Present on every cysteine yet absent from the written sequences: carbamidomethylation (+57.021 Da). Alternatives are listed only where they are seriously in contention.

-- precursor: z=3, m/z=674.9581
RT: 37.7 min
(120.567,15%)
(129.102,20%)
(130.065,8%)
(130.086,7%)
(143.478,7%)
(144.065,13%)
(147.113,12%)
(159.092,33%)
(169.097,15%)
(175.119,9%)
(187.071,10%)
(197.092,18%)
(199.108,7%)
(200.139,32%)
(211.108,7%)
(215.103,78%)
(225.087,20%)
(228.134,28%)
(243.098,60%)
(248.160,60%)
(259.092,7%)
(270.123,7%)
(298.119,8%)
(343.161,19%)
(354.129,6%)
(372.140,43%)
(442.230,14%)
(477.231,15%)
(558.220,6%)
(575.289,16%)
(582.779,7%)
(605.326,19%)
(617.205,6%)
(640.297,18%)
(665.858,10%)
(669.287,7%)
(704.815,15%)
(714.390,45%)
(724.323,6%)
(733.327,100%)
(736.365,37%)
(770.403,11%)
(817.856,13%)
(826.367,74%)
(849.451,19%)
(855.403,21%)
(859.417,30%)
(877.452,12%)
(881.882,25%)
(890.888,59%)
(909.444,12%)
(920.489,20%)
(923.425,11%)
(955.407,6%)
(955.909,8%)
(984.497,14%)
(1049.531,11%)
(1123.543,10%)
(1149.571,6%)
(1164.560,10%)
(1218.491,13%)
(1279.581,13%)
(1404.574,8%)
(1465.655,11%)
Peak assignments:
- y1 +K, 147.113
- y2 +T, 248.160
- y4 +ND, 477.231
- y5 +K, 605.326
- y6 +M, 736.365
- y7 +I, 849.451
- y8 +A, 920.489
- y9 +E, 1049.531
- y10 +D, 1164.560
- y10++, 582.779
- y11 +D, 1279.581
- y11++, 640.297
- y12++ +E, 704.815
- y13 +G, 1465.655
- y13++, 733.327
- y14++ +W, 826.367
- y15++ +E, 890.888
- y16++ +E, 955.407
- b2 +[Acetyl]-AE, 243.098
- b3 +E, 372.140
- b4 +W, 558.220
- y1-H2O, 129.102
- y1-NH3, 130.086
- y13-H2O++, 724.323
- y14-NH3++, 817.856
- y15-H2O++, 881.882
- b2-H2O, 225.087
- b3-H2O, 354.129
- a2, 215.103
- prec-NH3+++, 669.287
- int. GE, 187.071
- int. EE, 259.092
- imm(W), 159.092
- y16++ isotope, 955.909
Sequence: [Acetyl]-AEEWGEDDEAIMKNDTK (prob. 0.75)
Neutral mass: 2021.852 Da

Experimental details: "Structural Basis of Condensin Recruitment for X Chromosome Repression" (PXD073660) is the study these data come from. The sample material stems from Caenorhabditis elegans. The peptides result from digestion with trypsin. Instrument: Orbitrap Ascend.